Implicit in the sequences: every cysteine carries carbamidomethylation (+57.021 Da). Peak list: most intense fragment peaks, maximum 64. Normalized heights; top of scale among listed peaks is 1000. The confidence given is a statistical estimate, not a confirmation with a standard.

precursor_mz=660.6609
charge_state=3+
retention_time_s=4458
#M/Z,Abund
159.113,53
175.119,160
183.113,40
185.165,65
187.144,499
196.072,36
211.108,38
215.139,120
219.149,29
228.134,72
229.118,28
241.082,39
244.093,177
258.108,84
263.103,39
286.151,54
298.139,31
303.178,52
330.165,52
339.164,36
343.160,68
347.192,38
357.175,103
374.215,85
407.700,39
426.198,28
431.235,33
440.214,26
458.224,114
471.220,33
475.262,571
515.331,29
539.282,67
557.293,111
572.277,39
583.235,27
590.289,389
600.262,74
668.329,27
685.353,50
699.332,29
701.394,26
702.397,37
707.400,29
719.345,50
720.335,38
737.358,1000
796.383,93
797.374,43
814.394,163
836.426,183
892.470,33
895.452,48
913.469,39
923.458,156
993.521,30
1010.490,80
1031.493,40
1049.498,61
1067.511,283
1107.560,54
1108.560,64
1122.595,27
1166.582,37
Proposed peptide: TIDQVQEVGSSVFDTAQR
Assignment confidence: almost certain
Alternative assignments: none close
Precursor mass error: +0.6 ppm
Explained intensity: 84%
Cleavages seen: 16 of 17
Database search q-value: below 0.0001
Protein match: Rhodanese domain-containing protein (KK1_003001, A0A151SPJ4)
Protein's organism: Cajanus cajan
Measured neutral mass: 1978.961 Da
Fragment ions: {"175.119": "y1", "187.144": "a2", "215.139": "b2", "228.134": "int QV", "229.118": "int ID", "244.093": "int DQ", "258.108": "int QE", "263.103": "int FD", "286.151": "y2-NH3", "303.178": "y2", "330.165": "b3", "343.160": "int DQV", "357.175": "int IDQ", "374.215": "y3", "440.214": "b4-H2O", "458.224": "b4", "471.220": "int DQVQ", "475.262": "y4", "539.282": "b5-H2O", "557.293": "b5", "572.277": "y5-H2O", "590.289": "y5", "668.329": "b6-NH3", "685.353": "b6", "719.345": "y6-H2O", "720.335": "y6-NH3", "737.358": "y6", "796.383": "b7-H2O", "797.374": "b7-NH3", "814.394": "b7", "836.426": "y7", "895.452": "b8-H2O", "913.469": "b8", "923.458": "y8", "1010.490": "y9", "1049.498": "y10-H2O", "1067.511": "y10", "1166.582": "y11"}

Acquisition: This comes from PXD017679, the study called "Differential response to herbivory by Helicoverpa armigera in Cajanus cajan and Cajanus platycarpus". The sample comes from Cajanus cajan. The digest was prepared with trypsin. Recorded on Q Exactive HF.